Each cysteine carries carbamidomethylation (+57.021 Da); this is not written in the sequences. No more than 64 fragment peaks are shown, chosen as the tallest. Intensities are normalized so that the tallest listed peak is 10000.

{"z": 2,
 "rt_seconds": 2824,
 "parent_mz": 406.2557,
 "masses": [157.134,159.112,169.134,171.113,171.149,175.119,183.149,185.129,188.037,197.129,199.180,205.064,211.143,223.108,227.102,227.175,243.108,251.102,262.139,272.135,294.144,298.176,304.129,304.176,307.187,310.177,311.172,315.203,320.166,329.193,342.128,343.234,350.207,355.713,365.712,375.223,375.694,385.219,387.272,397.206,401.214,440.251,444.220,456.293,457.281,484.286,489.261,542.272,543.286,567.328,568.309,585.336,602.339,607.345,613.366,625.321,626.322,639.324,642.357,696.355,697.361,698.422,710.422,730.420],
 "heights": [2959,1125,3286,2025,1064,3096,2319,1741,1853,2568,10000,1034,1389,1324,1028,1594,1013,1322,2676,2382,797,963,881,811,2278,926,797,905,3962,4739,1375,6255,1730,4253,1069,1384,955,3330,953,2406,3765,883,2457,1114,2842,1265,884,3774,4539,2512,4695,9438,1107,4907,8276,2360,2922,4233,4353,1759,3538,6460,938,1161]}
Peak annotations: y(3) = 343.234 | y(4) = 457.281 | y(5) = 585.336 | y(6) = 698.422 | b(2) = 227.175 | y(4)-17 = 440.251 | y(5)-17 = 568.309 | a(2) = 199.180 | internal NPV = 311.172
Candidate peptides:
1. LLQNPVK	95%
Molecular formula: C37H66N10O10
Monoisotopic mass: 810.4963 Da
Mass error: +0.6 ppm
Matched intensity: 26%
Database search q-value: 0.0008
Organism: Aquifex aeolicus
Neutral mass: 810.497 Da

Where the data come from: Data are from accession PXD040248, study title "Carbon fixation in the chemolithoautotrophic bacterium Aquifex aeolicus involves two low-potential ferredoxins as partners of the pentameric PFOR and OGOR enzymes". Sampled organism(s): Aquifex aeolicus. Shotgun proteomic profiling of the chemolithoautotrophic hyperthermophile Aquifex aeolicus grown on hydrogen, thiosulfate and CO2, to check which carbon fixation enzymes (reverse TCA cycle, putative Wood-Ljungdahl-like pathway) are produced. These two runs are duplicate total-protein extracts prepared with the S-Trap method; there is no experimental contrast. Sample details: strain: VF5; material: cells; medium: SME mineral medium with thiosulfate under H2/CO2; time: late exponential phase; extract: total protein extract (5% SDS), S-Trap digestion. The digestion used trypsin. Acquisition: HCD on Q Exactive.